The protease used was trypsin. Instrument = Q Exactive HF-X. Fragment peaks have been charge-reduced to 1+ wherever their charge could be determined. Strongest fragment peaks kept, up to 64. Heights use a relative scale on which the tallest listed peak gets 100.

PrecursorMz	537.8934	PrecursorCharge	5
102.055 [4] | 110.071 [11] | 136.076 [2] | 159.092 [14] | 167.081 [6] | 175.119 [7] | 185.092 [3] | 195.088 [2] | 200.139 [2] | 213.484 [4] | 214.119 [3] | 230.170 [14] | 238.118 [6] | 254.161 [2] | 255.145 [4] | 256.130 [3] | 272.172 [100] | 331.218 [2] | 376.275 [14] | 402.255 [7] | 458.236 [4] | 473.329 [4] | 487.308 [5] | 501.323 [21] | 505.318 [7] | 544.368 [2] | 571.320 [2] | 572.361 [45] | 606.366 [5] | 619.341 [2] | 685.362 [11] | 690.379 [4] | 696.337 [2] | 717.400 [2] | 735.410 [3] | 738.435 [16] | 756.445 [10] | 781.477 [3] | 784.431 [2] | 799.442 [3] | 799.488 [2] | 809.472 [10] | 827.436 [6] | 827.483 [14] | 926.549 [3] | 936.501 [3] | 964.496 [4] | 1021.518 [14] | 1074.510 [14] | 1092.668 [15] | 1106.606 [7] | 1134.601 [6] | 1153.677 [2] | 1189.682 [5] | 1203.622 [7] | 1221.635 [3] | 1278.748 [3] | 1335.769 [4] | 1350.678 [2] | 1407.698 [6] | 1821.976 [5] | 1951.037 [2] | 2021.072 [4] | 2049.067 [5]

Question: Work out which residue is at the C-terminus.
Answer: Lysine, symbol K.

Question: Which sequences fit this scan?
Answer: [TMT6plex]-FGQGAHHGLSEGWK[TMT6plex]ETEK[TMT6plex] (99%)

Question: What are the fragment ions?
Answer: 102.055 immonium E, 110.071 immonium H, 159.092 immonium W, 230.170 cleaved tag, 376.275 y1, 487.308 y2-H2O, 505.318 y2, 606.366 y3, 619.341 b4, 690.379 b5, 717.400 y4-H2O, 735.410 y4, 799.442 a6, 827.436 b6, 936.501 a7, 964.496 b7, 1021.518 b8, 1092.668 y5, 1106.606 a9, 1134.601 b9, 1203.622 b10-H2O, 1221.635 b10, 1278.748 y6, 1335.769 y7, 1350.678 b11, 1407.698 b12, 1951.037 b14